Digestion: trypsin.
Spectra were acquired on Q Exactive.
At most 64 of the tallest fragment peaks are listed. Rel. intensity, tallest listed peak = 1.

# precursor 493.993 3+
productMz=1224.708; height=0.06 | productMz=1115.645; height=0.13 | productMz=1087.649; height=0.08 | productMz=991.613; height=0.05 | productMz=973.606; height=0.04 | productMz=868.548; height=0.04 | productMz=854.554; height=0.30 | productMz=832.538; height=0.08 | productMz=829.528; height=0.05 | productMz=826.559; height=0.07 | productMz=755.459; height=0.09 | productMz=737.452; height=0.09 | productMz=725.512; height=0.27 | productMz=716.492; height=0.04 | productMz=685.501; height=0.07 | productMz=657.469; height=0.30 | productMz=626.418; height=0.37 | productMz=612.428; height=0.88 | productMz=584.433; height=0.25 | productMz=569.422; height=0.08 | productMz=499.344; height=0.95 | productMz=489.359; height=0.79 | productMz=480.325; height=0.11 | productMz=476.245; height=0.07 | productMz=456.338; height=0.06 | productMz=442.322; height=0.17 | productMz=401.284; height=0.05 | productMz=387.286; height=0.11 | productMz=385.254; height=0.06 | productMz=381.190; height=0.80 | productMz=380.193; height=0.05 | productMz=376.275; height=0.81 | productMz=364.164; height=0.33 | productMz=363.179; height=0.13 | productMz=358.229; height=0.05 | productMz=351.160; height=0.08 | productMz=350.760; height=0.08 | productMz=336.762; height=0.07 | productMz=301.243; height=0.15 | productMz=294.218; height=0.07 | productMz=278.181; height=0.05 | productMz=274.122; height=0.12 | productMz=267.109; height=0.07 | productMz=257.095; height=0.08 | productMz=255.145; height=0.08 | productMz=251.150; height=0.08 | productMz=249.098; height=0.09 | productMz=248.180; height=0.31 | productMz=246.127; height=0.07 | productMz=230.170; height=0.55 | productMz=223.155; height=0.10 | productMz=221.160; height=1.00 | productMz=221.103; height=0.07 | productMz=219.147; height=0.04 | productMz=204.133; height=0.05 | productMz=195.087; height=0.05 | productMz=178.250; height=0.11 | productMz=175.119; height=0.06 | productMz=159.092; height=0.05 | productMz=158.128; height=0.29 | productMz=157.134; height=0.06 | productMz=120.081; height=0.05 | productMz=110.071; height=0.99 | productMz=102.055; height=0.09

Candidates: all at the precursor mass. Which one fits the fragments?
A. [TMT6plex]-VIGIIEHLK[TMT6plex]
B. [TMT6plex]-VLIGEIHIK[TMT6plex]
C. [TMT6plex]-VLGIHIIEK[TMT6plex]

[TMT6plex]-VIGIIEHLK[TMT6plex] (A).

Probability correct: 0.99
Annotation:
- 376.28: y1
- 489.36: y2
- 626.42: y3
- 755.46: y4
- 868.55: y5
- 442.32: b2
- 499.34: b3
- 612.43: b4
- 725.51: b5
- 854.55: b6
- 991.61: b7
- 737.45: y4-H2O
- 973.61: b7-H2O
- 301.24: a1
- 584.43: a4
- 826.56: a6
- 223.16: internal HL-CO
- 249.10: internal EH-H2O
- 251.15: internal HL
- 267.11: internal EH
- 380.19: internal IEH
- 102.06: imm. E
- 110.07: imm. H
- 230.17: cleaved tag